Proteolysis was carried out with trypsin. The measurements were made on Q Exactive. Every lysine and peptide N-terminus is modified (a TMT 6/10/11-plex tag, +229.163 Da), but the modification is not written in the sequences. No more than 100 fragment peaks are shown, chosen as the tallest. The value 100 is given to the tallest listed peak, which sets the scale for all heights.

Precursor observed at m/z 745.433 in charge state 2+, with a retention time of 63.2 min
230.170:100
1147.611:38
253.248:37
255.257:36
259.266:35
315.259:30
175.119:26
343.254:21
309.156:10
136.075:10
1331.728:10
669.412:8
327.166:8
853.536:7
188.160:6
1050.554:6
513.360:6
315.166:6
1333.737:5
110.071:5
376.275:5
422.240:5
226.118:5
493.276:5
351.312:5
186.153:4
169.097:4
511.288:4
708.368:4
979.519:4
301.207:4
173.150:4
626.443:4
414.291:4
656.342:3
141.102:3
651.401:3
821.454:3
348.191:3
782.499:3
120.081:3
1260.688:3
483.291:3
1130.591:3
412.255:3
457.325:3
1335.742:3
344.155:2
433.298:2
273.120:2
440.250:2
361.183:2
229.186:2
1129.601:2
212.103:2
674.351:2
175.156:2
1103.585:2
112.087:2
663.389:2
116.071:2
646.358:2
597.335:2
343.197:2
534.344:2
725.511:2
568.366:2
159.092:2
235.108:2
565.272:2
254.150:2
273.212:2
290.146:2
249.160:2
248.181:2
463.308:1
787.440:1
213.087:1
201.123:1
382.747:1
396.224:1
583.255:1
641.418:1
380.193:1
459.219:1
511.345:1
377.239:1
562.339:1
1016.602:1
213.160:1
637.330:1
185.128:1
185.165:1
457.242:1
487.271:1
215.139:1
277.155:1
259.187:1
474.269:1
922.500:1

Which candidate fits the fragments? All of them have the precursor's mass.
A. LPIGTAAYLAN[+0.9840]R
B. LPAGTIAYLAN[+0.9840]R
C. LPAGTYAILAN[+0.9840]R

The answer is B, LPAGTIAYLAN[+0.9840]R. Matched b and y ions per candidate: 12 for A, 18 for B and 14 for C.

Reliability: 99%
Peak annotations: imm R-NH3 (112.087); imm Y (136.075); y1 (175.119); internal PAG (226.118); whole tag (230.170); y2-NH3 (273.120); y2 (290.146); a1 (315.259); internal PAGT (327.166); internal AGTI (343.197); b1 (343.254); y3-NH3 (344.155); internal IAY (348.191); y3 (361.183); internal PAGTI (440.250); y4-NH3 (457.242); y4 (474.269); internal PAGTIA (511.288); b3 (511.345); b4 (568.366); y5 (637.330); a5 (641.418); b5-H2O (651.401); b5 (669.412); y6 (708.368); b6 (782.499); y7 (821.454); b7 (853.536); y8 (922.500); y9 (979.519); b8 (1016.602); y10 (1050.554); y11-H2O (1129.601); y11-NH3 (1130.591); y11 (1147.611)